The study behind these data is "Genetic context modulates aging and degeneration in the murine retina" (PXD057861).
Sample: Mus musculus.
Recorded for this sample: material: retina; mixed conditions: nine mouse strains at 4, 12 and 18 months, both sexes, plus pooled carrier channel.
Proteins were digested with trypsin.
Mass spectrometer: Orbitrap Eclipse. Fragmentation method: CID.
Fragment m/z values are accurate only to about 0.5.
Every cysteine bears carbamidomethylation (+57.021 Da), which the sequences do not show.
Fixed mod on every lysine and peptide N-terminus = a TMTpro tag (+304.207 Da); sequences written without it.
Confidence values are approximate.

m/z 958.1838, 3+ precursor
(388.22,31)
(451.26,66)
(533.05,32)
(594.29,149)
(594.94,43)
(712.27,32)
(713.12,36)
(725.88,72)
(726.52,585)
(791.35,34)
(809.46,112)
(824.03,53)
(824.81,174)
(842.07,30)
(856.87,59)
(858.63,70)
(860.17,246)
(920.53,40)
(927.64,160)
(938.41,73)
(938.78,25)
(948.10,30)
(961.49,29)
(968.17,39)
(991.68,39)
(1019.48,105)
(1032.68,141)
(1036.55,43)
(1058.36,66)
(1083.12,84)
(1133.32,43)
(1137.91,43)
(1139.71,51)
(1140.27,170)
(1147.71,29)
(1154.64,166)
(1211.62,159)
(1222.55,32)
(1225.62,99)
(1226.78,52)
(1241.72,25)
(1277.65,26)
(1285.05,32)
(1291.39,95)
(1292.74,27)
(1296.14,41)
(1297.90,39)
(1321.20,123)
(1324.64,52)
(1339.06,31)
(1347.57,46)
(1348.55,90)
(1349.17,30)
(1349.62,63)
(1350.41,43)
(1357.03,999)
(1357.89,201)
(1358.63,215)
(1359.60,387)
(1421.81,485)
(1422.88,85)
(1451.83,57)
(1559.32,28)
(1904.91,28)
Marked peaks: 809.46 [y4]; 938.41 [y5]; 1154.64 [y7]; 1225.62 [y8]; 1324.64 [y9]; 1421.81 [y10]; 927.64 [y11++]; 1140.27 [y14++]; 594.29 [b3]; 1019.48 [b6]; 1451.83 [b7]; 726.52 [b7++]; 824.81 [b9++]; 860.17 [b10++]; 1032.68 [b13++]; 1083.12 [b14++]; 1211.62 [b16++]; 791.35 [y4-H2O]; 1226.78 [y8 isotope]; 1422.88 [y10 isotope]
Top candidate: SSDYYVKPVASEETQEK
P(correct): 99%
Modifications: only the fixed ones; Precursor error: -1.0 ppm; Backbone bonds with an ion: 10 of 16; Protein match: S-arrestin (Sag, P20443); Position in protein: 252-268; Taxon: Mus musculus; Specificity: one end was not made by the enzyme